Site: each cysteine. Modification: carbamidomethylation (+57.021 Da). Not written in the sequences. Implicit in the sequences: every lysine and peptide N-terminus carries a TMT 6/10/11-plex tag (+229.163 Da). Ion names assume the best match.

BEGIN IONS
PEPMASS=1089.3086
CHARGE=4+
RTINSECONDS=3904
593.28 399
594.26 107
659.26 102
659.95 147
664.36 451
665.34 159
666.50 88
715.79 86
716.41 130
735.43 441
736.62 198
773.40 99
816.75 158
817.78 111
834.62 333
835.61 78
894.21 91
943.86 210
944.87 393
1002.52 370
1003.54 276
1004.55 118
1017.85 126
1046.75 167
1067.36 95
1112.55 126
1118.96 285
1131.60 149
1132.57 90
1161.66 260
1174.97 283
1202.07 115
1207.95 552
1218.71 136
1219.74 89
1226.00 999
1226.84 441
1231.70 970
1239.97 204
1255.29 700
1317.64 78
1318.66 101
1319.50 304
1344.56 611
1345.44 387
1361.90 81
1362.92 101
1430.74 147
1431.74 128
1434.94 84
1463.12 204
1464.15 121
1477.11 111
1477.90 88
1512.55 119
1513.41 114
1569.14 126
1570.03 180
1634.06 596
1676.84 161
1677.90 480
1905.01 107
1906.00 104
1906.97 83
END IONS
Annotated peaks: 593.28: y5 | 664.36: y6 | 735.43: y7 | 1002.52: y10 | 1218.71: y12 | 1017.85: y20^2 | 1067.36: y21^2 | 1226.00: y24^2 | 1318.66: y25^2 | 1463.12: y29^2 | 1131.60: b7 | 1317.64: b8 | 1430.74: b9 | 1905.01: b14 | 1344.56: b21^2 | 1477.11: b24^2 | 1512.55: b25^2 | 1569.14: b26^2 | 834.62: y8 or y17^2 | 1676.84: b28^2 or y32^2 | 594.26: y5 isotope | 665.34: y6 isotope | 736.62: y7 isotope | 1132.57: b7 isotope | 1219.74: y12 isotope | 1431.74: b9 isotope | 1906.00: b14 isotope
Candidate sequences: {"LPEEW(diox)SQWLGGSSWPGYVRPLPPAAIESPAVAAPAYSR": "75%", "LPEEWSQW(diox)LGGSSWPGYVRPLPPAAIESPAVAAPAYSR": "5%"}

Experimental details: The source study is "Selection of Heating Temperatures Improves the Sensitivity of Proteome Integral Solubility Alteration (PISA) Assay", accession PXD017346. This sample is of Homo sapiens origin. Conditions of this sample: material: cell line lysate. Protein cleavage by trypsin. Fragment spectra were generated by CID and measured on Orbitrap Fusion. Fragment masses are of low resolution, good to about 0.5 m/z.